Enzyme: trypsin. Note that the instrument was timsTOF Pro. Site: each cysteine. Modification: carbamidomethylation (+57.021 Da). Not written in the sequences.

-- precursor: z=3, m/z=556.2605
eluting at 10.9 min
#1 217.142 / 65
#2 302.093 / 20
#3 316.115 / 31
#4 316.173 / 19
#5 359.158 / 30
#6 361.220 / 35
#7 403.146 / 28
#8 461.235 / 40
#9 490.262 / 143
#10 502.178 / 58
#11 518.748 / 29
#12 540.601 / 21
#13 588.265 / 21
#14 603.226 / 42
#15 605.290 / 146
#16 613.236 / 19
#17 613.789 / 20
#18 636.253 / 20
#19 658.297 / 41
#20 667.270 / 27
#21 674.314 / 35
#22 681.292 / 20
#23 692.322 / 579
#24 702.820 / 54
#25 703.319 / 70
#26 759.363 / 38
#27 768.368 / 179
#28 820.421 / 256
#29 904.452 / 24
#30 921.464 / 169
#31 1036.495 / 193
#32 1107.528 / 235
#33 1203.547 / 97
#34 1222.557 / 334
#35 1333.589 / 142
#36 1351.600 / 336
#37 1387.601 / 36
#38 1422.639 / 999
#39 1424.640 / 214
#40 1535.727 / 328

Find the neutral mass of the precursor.
That works out to 1665.760 Da: (m/z − 1.00728) × 3.

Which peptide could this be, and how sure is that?
#1 MLAEDADTKSDEVSR (0.99)

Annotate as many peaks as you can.
| m/z | ion |
|---|---|
| 1422.639 | y13 |
| 692.322 | y6 |
| 1351.600 | y12 |
| 1222.557 | y11 |
| 1535.727 | y14 |
| 820.421 | y7 |
| 1107.528 | y10 |
| 1036.495 | y9 |
| 768.368 | y14²⁺ |
| 921.464 | y8 |
| 605.290 | y5 |
| 490.262 | y4 |
| 1333.589 | y12-H2O |
| 703.319 | b13²⁺ |
| 702.820 | y13-H2O²⁺ |
| 461.235 | y8²⁺ |
| 759.363 | y14-H2O²⁺ |
| 1387.601 | b13-H2O |
| 361.220 | y3 |
| 674.314 | y6-H2O |
| 316.115 | internal AED |
| 518.748 | y9²⁺ |
| 403.146 | internal DADT |
| 904.452 | y8-NH3 |
| 588.265 | y5-NH3 |
| 316.173 | b3 |

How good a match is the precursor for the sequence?
+4.8 ppm, based on a calculated m/z of 556.2578.

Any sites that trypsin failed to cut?
1, after K9.